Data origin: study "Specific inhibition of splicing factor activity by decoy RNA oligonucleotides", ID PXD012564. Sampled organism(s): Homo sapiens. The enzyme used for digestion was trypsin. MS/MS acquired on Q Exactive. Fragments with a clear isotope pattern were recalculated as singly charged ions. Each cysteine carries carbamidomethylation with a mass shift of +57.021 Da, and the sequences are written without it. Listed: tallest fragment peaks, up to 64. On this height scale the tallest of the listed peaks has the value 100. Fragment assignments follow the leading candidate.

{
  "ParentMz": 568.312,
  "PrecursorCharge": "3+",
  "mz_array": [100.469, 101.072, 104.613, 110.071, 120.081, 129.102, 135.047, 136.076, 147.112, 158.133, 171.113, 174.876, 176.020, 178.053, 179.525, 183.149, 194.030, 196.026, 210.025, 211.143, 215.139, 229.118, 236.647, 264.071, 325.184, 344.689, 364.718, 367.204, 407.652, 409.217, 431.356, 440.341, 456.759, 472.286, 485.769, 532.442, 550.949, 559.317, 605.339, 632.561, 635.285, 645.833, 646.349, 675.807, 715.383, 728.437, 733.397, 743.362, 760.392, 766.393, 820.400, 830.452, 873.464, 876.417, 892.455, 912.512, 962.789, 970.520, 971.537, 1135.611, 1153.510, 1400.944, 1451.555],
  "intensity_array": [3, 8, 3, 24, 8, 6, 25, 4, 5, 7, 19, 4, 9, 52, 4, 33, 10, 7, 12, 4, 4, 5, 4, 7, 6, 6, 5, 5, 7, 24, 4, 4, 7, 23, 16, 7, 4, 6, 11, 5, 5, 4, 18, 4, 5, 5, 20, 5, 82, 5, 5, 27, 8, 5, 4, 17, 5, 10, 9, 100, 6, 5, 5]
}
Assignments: 472.286 is y4, 236.647 is y4 2+, 559.317 is y5, 646.349 is y6, 760.392 is y7, 970.520 is y9, 485.769 is y9 2+, 171.113 is b2, 409.217 is b4, 605.339 is b6, 733.397 is b7, 367.204 is b7 2+, 830.452 is b8, 743.362 is y7-NH3, 715.383 is b7-H2O, 183.149 is internal PL-CO, 211.143 is internal PL, 325.184 is internal PVQ, 101.072 is imm Q, 110.071 is imm H
Assignment: GLHTPVQPLNSSPSLR [confident, 99%]
Elemental formula: C74H123N23O23
Theoretical neutral mass: 1701.9162 Da
Cleavages seen: 9 of 15
From protein: Trinucleotide repeat-containing gene 6B protein (TNRC6B, Q9UPQ9)
Precursor neutral mass: 1701.914 Da
Stretches of unproven order: G1-L2, H3-T4, P5-V6, P13-R16